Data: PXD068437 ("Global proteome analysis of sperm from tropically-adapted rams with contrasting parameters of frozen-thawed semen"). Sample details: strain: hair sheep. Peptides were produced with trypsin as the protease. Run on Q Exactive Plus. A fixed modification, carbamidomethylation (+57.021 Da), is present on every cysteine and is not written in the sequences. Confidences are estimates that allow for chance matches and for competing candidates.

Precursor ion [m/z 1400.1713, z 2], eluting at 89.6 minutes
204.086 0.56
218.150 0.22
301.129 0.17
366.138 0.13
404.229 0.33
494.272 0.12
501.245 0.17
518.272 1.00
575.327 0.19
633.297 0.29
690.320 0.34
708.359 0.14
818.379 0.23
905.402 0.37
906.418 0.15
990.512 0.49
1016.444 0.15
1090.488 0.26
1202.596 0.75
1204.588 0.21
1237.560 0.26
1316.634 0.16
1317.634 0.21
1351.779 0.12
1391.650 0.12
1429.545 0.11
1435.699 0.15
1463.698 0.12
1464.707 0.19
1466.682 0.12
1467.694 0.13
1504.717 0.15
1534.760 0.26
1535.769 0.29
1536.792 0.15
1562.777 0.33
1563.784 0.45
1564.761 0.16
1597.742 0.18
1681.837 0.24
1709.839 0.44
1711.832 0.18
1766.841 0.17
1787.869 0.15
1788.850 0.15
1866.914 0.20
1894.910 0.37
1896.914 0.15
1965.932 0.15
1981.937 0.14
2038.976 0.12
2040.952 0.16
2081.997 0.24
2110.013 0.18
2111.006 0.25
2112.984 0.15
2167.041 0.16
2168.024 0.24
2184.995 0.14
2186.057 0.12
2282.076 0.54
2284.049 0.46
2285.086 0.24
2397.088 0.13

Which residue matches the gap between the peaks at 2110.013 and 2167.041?
Gap of 57.028 observed, consistent with residue mass 57.021 for glycine (G).

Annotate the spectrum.
218.150 (y2), 404.229 (y3), 518.272 (y4), 633.297 (y5), 690.320 (y6), 818.379 (y8), 905.402 (y9), 1090.488 (y11), 1237.560 (y12), 1597.742 (y15), 1965.932 (y18), 2112.984 (y19), 990.512 (b9), 1202.596 (b11), 1316.634 (b12), 1463.698 (b13), 1562.777 (b14), 1709.839 (b15), 1894.910 (b17), 1981.937 (b18), 2038.976 (b19), 2110.013 (b20), 2167.041 (b21), 2282.076 (b22), 501.245 (y4-NH3), 1016.444 (y10-NH3), 1466.682 (y14-NH3), 1681.837 (a15), 1866.914 (a17), 1391.650 (p-NH3++), 301.129 (internal NW), 1317.634 (b12 isotope), 1464.707 (b13 isotope), 1467.694 (y14-NH3 isotope), 1563.784 (b14 isotope), 2111.006 (b20 isotope)

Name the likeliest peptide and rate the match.
SGPFGQIFRPDNFVFGQSGAGN[+0.9840]NWAK - confident, 99%